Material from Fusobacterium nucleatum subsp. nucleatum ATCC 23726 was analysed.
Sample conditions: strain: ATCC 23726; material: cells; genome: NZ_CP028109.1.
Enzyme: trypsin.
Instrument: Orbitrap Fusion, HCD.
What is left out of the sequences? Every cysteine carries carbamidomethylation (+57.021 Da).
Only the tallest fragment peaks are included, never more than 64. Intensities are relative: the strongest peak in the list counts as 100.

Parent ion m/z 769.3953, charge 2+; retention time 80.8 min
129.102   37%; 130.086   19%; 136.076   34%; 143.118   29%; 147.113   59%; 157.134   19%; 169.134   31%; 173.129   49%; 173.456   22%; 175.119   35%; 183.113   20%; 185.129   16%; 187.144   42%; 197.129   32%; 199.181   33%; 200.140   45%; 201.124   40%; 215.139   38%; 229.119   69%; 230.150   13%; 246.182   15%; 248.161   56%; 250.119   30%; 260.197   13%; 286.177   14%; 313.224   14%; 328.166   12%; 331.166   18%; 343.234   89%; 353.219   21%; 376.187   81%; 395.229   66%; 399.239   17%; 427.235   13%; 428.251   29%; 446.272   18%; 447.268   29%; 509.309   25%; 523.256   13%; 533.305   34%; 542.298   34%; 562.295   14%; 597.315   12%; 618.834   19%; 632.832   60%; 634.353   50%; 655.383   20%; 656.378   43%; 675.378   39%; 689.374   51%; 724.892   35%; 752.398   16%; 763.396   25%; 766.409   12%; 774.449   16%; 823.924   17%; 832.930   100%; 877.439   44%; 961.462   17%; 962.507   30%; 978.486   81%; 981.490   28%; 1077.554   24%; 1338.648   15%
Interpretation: SINGGFGMVLDGSKR - fairly high
Molecular formula: C65H108N20O21S
Monoisotopic mass: 1536.7719 Da
Intensity explained: 13%
Cleavages seen: 7 of 14
From protein: Urocanate hydratase (hutU, D5RDU2)
Position in protein: 597-611
Residues whose order the peaks leave open: S1-I2, N3-F6, G7-M8, G12-K14
Peak annotations: y1 at 175.119 | y4 at 447.268 | y5 at 562.295 | y6 at 675.378 | y7 at 774.449 | y9 at 962.507 | b2 at 201.124 | b2-18 at 183.113 | a2 at 173.129